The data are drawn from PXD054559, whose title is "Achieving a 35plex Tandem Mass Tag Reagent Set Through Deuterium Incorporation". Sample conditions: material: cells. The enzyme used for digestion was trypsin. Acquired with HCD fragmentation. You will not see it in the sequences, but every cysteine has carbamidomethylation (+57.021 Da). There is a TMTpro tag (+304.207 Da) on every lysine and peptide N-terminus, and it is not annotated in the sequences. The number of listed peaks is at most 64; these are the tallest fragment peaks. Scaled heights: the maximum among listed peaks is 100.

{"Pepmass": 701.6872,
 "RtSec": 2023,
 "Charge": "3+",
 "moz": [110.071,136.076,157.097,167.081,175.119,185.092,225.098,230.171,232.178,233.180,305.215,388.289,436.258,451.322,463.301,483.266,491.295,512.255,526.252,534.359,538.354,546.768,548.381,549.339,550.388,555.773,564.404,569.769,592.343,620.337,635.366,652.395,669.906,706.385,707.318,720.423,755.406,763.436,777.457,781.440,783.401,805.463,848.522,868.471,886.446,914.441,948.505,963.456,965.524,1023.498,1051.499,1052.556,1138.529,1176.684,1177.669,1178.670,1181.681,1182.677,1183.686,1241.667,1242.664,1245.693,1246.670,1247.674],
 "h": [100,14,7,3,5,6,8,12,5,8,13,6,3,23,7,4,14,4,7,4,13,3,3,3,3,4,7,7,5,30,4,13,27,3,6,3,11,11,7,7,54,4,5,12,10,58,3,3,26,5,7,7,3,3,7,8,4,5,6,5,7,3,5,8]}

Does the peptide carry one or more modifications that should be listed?
Negative.

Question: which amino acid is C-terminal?
Residue: lysine (K).

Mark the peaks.
  110.071 Imm-H
  136.076 Imm-Y
  157.097 int. SP-CO
  167.081 int. SP-H2O
  185.092 int. SP
  225.098 int. HS
  305.215 whole tag
  451.322 y1
  463.301 a1
  483.266 y6++
  491.295 b1
  526.252 b5++
  538.354 y2
  569.769 b6++
  592.343 a2
  620.337 b2
  635.366 y3-NH3
  652.395 y3
  755.406 a3
  781.440 y4
  783.401 b3
  868.471 y5
  886.446 a4
  914.441 b4
  948.505 y6-NH3
  965.524 y6
  1051.499 b5
  1052.556 y7
  1138.529 b6

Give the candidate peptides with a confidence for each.
WEYMHSPSENSK - 0.99